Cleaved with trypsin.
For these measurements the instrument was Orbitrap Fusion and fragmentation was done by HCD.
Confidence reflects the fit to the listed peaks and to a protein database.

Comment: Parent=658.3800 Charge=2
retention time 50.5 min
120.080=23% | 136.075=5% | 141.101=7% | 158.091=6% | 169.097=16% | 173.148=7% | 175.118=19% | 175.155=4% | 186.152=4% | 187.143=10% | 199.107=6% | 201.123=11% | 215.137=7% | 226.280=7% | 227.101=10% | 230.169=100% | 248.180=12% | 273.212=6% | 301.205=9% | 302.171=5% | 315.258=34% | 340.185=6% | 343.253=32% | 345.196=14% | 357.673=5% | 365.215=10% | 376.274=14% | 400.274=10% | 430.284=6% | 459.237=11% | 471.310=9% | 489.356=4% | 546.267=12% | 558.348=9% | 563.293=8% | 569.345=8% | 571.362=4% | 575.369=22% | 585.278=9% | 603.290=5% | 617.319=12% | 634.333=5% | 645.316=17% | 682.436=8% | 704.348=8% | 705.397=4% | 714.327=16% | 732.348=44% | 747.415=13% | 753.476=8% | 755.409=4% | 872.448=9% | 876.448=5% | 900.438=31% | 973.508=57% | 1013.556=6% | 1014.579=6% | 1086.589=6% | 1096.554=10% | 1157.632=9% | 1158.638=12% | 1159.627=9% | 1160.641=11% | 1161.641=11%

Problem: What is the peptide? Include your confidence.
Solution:
1. [+229.1629]-LPELAPSGFR (prob. 0.99)

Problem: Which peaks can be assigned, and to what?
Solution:
175.118  y(1)
563.293  y(5)
634.333  y(6)
747.415  y(7)
876.448  y(8)
973.508  y(9)
343.253  b(1)
569.345  b(3)
682.436  b(4)
753.476  b(5)
158.091  y(1)-NH3
546.267  y(5)-NH3
315.258  a(1)
340.185  internal-PEL
120.080  F immonium
230.169  tag ion